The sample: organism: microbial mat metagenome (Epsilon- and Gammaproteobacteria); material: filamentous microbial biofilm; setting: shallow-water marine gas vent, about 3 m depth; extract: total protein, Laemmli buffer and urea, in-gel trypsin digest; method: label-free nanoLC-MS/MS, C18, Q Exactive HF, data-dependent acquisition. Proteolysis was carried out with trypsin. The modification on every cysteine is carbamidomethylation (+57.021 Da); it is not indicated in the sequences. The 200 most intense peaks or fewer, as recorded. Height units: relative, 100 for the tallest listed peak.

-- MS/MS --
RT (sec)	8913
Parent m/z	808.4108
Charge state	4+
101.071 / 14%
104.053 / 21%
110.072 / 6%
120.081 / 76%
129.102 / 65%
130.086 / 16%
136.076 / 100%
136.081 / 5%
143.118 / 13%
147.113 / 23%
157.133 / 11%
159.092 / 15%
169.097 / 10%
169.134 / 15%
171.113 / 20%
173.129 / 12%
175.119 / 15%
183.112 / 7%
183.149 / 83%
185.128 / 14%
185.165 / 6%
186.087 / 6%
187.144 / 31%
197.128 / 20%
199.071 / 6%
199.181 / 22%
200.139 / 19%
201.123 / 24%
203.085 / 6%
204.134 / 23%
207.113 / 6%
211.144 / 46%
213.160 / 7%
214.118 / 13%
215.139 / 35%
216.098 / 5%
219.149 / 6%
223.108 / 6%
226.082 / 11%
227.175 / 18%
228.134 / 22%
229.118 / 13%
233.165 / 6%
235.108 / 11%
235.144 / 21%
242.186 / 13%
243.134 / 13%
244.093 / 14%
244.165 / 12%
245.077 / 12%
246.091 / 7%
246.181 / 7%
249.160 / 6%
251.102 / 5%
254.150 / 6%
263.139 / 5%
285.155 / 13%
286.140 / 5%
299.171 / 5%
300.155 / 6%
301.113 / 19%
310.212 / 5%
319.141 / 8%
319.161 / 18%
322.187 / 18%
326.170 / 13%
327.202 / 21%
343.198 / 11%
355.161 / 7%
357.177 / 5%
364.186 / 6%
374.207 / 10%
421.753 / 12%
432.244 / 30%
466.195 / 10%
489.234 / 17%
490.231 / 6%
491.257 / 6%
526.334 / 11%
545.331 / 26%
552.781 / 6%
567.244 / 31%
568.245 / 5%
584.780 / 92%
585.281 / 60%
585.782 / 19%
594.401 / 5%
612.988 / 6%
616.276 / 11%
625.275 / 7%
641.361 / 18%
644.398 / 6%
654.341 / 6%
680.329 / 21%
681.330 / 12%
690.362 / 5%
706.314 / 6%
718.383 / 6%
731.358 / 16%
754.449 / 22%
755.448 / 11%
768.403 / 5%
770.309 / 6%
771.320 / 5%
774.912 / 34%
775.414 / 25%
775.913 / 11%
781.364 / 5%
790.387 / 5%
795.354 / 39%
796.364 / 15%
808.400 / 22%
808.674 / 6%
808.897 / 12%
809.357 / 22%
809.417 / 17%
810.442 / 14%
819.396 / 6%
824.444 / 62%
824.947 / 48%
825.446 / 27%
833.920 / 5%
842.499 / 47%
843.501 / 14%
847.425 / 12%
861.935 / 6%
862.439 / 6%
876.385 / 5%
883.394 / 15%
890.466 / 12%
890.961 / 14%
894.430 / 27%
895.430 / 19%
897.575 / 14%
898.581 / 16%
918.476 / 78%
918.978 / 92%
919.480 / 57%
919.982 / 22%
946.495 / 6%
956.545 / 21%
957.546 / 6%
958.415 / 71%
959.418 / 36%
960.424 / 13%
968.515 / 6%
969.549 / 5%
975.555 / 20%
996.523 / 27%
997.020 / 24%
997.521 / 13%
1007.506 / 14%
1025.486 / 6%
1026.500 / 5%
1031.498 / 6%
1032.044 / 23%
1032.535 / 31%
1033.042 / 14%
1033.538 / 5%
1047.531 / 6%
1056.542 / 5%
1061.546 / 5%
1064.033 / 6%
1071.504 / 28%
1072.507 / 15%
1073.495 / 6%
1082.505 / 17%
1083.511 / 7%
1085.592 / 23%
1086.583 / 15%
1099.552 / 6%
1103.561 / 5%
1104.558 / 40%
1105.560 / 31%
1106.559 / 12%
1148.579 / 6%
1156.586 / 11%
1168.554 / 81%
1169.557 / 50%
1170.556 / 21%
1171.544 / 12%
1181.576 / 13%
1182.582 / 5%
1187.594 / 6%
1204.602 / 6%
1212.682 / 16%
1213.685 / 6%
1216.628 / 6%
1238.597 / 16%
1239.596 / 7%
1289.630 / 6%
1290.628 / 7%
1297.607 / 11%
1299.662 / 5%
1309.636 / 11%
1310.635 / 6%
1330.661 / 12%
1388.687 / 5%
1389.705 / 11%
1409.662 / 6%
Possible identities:
  LKNAVDIPGFDHALGVMGVGAPLYDLTM[+15.9949]DGK, confident
Modifications: oxidation on M28
Elemental formula: C144H228N36O44S2
Theoretical neutral mass: 3229.6152 Da
Precursor mass error: -0.3 ppm
Matched intensity: 62%
Backbone bonds with an ion: 19 of 30
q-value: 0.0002
Neutral mass: 3229.614 Da
Labelled peaks: M immonium at 104.053 | H immonium at 110.072 | F immonium at 120.081 | y1-H2O at 129.102 | y1-NH3 at 130.086 | Y immonium at 136.076 | int(AV-CO) at 143.118 | y1 at 147.113 | int(AL-CO) at 157.133 | int(AP) at 169.097 | int(AV) at 171.113 | int(IP-CO) at 183.149 | int(AL) at 185.128 | int(NA) at 186.087 | int(LT-CO) at 187.144 | int(LT-H2O) at 197.128 | int(DI-CO) at 201.123 | y2 at 204.134 | int(IP) at 211.144 | int(GVG) at 214.118 | int(LT) at 215.139 | int(VGA) at 228.134 | int(DI) at 229.118 | b2 at 242.186 | int(NAV) at 285.155 | int(AVD) at 286.140 | y3 at 319.161 | int(HAL) at 322.187 | int(DIP) at 326.170 | int(PLY) at 374.207 | y4 at 466.195 | int(PLYD) at 489.234 | b5 at 526.334 | y10-CH4SO^2 at 552.781 | y5 at 567.244 | y5 13C at 568.245 | y10^2 at 584.780 | y10^2 13C at 585.281 | y10^2 13C2 at 585.782 | int(PGFDHA) at 625.275 | b6 at 641.361 | b12^2 at 654.341 | y6 at 680.329 | y6 13C at 681.330 | y7-CH4SO at 731.358 | b7 at 754.449 | b7 13C at 755.448 | b15^2 at 774.912 | b15^2 13C at 775.414 | b15^2 13C2 at 775.913 | y7 at 795.354 | y7 13C at 796.364 | b16^2 at 824.444 | b16^2 13C at 824.947 | b16^2 13C2 at 825.446 | b18^2 at 918.476 | b18^2 13C at 918.978 | b18^2 13C2 at 919.480 | b18^2 13C3 at 919.982 | y8 at 958.415 | y8 13C at 959.418 | y8 13C2 at 960.424 | b20^2 at 996.523 | b20^2 13C at 997.020 | b20^2 13C2 at 997.521 | y9-CH4SO at 1007.506 | b21^2 at 1032.044 | y9 at 1071.504 | y9 13C at 1072.507 | y10-CH4SO at 1104.558 | y10-CH4SO 13C at 1105.560 | y10-CH4SO 13C2 at 1106.559 | y10 at 1168.554 | y10 13C at 1169.557 | y10 13C2 at 1170.556